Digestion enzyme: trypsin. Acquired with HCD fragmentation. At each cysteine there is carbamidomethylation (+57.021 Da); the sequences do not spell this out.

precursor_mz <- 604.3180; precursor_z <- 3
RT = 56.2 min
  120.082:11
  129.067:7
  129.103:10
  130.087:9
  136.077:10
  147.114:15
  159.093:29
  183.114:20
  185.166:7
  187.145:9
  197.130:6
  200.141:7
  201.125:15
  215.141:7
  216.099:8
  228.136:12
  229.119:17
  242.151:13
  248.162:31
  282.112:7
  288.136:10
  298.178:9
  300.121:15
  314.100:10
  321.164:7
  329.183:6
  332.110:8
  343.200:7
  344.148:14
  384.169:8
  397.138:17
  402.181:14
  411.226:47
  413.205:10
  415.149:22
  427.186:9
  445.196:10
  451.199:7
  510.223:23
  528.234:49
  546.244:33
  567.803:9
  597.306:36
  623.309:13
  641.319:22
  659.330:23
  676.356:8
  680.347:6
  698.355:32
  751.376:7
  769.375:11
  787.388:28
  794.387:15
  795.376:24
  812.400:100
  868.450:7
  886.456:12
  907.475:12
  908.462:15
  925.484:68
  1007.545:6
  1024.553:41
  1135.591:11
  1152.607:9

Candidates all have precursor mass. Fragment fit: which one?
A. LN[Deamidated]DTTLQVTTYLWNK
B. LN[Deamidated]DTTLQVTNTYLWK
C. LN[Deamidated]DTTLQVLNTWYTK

C, sequence LN[Deamidated]DTTLQVLNTWYTK. The matched b and y ions number 11 for A, 11 for B and 16 for C.

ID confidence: 0.99
Assignments:
147.11  y1
248.16  y2
411.23  y3
597.31  y4
698.36  y5
812.40  y6
925.48  y7
1024.55  y8
1152.61  y9
229.12  b2
344.15  b3
445.20  b4
546.24  b5
659.33  b6
787.39  b7
886.46  b8
129.10  y1-H2O
130.09  y1-NH3
680.35  y5-H2O
794.39  y6-H2O
795.38  y6-NH3
907.48  y7-H2O
908.46  y7-NH3
1135.59  y9-NH3
567.80  y9-H2O²⁺
427.19  b4-H2O
528.23  b5-H2O
641.32  b6-H2O
769.38  b7-H2O
868.45  b8-H2O
201.13  a2
187.15  internal TL-CO
197.13  internal TL-H2O
200.14  internal QV-CO
215.14  internal TL
216.10  internal NT
228.14  internal QV
242.15  internal LQ
288.14  internal TW
314.10  internal N[Deamidated]DT-H2O
329.18  internal LNT
332.11  internal N[Deamidated]DT
343.20  internal TLQ
384.17  internal NTW-H2O
402.18  internal NTW
451.20  internal TWY
136.08  imm Y
159.09  imm W